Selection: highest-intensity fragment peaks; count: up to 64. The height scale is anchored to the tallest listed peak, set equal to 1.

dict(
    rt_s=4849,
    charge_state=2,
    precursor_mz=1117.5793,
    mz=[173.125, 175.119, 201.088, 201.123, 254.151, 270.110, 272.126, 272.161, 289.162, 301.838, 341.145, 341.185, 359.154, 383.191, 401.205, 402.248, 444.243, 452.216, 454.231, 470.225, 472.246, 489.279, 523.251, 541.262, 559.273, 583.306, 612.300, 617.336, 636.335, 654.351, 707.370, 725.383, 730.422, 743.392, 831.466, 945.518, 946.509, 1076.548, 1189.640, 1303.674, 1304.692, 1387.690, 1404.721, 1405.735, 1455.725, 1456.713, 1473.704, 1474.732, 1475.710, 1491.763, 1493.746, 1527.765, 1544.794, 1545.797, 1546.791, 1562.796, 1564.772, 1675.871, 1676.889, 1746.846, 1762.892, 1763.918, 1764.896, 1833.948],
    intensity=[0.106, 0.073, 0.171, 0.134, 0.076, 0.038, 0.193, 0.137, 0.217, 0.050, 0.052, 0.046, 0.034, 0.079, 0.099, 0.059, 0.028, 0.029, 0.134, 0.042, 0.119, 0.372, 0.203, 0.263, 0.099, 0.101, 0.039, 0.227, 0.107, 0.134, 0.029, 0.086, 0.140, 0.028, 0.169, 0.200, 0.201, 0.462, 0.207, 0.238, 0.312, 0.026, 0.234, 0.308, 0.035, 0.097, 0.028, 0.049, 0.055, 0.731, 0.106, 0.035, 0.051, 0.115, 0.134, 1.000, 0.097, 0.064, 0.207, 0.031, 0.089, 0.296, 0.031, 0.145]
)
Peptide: SIAEASIASTNLMNTLQSINR
Certainty: 99%
Not ruled out: none in contention
Formula: C92H160N28O34S
Calculated monoisotopic mass: 2233.1372 Da
Precursor error: +3.0 ppm
Backbone bonds with an ion: 19 of 20
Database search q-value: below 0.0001
Protein match: VHS domain-containing protein (SMACR_03838, A0A8S9A647)
Residues: 242-262
Stretches of unproven order: S1-I2
Explained peaks: 175.12 -> y1, 201.09 -> internal AE, 201.12 -> b2, 254.15 -> b3-H2O, 272.13 -> internal AEA, 272.16 -> b3, 289.16 -> y2, 359.15 -> internal AEAS, 383.19 -> b4-H2O, 401.21 -> b4, 402.25 -> y3, 444.24 -> a5, 454.23 -> b5-H2O, 472.25 -> b5, 489.28 -> y4, 541.26 -> b6-H2O, 559.27 -> b6, 617.34 -> y5, 654.35 -> b7-H2O, 725.38 -> b8-H2O, 730.42 -> y6, 743.39 -> b8, 831.47 -> y7, 945.52 -> y8, 1076.55 -> y9, 1189.64 -> y10, 1303.67 -> y11, 1387.69 -> y12-NH3, 1404.72 -> y12, 1405.74 -> y12 iso1, 1474.73 -> y13-NH3, 1491.76 -> y13, 1544.79 -> y14-H2O, 1562.80 -> y14, 1675.87 -> y15, 1762.89 -> y16, 1833.95 -> y17

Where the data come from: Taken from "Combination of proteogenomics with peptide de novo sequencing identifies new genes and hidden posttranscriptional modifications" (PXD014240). The sample was sourced from Sordaria macrospora. The sample: strain: R19027 (wild type); genotype: wild type; genome: PRJNA391581; material: mycelium; time: 7 days; medium: BMM liquid medium; method: trypsin digestion, pH 8. The protease used was trypsin.